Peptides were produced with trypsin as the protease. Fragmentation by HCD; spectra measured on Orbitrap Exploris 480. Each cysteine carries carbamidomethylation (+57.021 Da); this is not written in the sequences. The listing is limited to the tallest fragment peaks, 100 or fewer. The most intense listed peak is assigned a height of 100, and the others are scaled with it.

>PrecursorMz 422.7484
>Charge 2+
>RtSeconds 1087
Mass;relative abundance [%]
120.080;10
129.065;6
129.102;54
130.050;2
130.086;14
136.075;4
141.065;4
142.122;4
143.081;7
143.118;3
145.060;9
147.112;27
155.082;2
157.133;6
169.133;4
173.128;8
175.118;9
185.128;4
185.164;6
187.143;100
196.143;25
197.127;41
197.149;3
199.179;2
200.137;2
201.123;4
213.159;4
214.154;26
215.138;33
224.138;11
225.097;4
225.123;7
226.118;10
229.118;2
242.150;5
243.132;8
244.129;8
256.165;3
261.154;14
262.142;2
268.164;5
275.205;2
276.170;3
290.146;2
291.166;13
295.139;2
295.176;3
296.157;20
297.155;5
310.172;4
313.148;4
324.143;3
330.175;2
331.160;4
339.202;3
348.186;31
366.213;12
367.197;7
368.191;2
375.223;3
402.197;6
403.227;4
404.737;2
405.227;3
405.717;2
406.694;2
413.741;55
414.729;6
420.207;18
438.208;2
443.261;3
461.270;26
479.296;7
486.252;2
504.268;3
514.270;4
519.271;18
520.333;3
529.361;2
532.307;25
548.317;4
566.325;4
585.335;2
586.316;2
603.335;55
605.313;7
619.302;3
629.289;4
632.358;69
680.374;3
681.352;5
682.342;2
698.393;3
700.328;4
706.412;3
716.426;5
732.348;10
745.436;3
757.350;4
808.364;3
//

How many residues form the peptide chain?
Number of residues: 8.

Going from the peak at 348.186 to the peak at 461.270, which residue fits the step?
The distance between the peaks is 113.084, which fits the residue mass of leucine or isoleucine (L/I), 113.084.

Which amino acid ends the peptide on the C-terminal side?
Lysine (K)

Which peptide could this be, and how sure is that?
QLAALSNK (confidence 0.99)

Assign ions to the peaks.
[(413.741, "parent-H2O(2+)"), (129.102, "y1-H2O"), (348.186, "y3"), (147.112, "y1"), (214.154, "a2"), (461.270, "y4"), (532.307, "y5"), (296.157, "b3-NH3"), (130.086, "y1-NH3"), (261.154, "y2"), (366.213, "b4-H2O"), (224.138, "b2-H2O"), (244.129, "y2-NH3"), (367.197, "b4-NH3"), (479.296, "b5-H2O"), (225.123, "b2-NH3"), (716.426, "y7"), (242.150, "b2"), (681.352, "b7-NH3"), (331.160, "y3-NH3"), (566.325, "b6-H2O"), (680.374, "b7-H2O"), (256.165, "int(LAA)"), (295.176, "b3-H2O"), (443.261, "y4-H2O"), (585.335, "y6-H2O"), (586.316, "y6-NH3"), (330.175, "y3-H2O")]